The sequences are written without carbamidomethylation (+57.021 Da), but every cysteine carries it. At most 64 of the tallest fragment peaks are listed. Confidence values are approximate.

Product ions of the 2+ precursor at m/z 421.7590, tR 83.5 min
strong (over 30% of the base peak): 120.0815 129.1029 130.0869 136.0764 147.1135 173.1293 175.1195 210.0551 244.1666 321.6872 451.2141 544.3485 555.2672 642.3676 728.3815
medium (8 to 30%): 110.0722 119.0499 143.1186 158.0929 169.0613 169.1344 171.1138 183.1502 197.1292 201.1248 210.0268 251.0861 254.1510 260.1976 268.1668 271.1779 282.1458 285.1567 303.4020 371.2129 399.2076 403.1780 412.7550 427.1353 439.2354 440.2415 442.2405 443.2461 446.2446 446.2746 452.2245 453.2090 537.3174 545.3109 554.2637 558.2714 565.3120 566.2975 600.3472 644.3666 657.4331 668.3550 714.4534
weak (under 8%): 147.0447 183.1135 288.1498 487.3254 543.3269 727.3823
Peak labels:
ion	m/z
y1	147.11
y1-H2O	129.10
y5	544.35
y4++	244.17
y1-NH3	130.09
b6-H2O	565.31
b5-H2O	452.22
precursor-H2O++	412.76
internal LGN	285.16
y2	260.20
b5-NH3	453.21
b6-NH3	566.30
a2	158.09
y7	714.45
b3-NH3	282.15
y6	657.43
a3	271.18
b2-NH3	169.06
y4	487.33
Candidate sequences:
1. QGLGNIIK, probability 95%
Modified residues: none; Intensity explained: 29%; Bond coverage: 6 of 7; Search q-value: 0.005; Source protein: ATP synthase subunit g (ATPsynG, Q9VKM3); Location: 47-54; Species: Drosophila melanogaster; Precursor neutral mass: 841.503 Da; Order not fixed by the main ion series: N5-I6

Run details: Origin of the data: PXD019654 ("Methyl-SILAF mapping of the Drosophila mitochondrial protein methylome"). The sample derives from Drosophila melanogaster. The peptides come from proteins digested with trypsin. Tandem mass spectra were obtained by HCD.